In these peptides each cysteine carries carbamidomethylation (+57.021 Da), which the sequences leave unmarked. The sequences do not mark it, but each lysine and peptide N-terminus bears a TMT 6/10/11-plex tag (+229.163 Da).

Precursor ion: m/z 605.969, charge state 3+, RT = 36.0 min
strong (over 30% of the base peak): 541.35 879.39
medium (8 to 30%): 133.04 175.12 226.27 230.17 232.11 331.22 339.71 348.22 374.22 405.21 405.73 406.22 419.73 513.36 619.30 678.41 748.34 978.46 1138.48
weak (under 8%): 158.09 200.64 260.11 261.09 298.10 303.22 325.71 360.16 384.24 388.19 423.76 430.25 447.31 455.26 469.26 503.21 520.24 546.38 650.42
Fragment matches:
* 175.12 = y1
* 405.21 = y3
* 520.24 = y4
* 619.30 = y5
* 748.34 = y6
* 879.39 = y7
* 978.46 = y8
* 1138.48 = y9
* 331.22 = b1
* 541.35 = b3
* 678.41 = b4
* 339.71 = b4^2
* 419.73 = b5^2
* 469.26 = b6^2
* 158.09 = y1-NH3
* 388.19 = y3-NH3
* 503.21 = y4-NH3
* 303.22 = a1
* 513.36 = a3
* 650.42 = a4
* 232.11 = internal CV-CO
* 260.11 = internal CV
* 261.09 = internal ME
* 298.10 = internal HC
* 360.16 = internal VME
* 133.04 = Imm-C(cam)
* 230.17 = cleaved tag
Best match: TPLHCVMEVDTER - 99%
Formula: C73[13C]4H127N20[15N]O25S2
Monoisotopic mass: 1814.8858 Da
Matched intensity: 78%
Bond coverage: 10 of 12
From protein: ATP-binding cassette sub-family F member 2 (ABCF2, Q9UG63)
Protein's organism: Homo sapiens
Order not fixed by the main ion series: P2-L3, T11-E12

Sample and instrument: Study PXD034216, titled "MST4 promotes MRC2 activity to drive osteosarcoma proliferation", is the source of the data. The sample was obtained from Homo sapiens. Conditions of this sample: strain: SaOS-2; material: osteosarcoma cells; tmt mix: MST4 overexpression and empty vector control, three replicates each. Protein cleavage by trypsin. MS instrument: Orbitrap Fusion | fragmentation: HCD.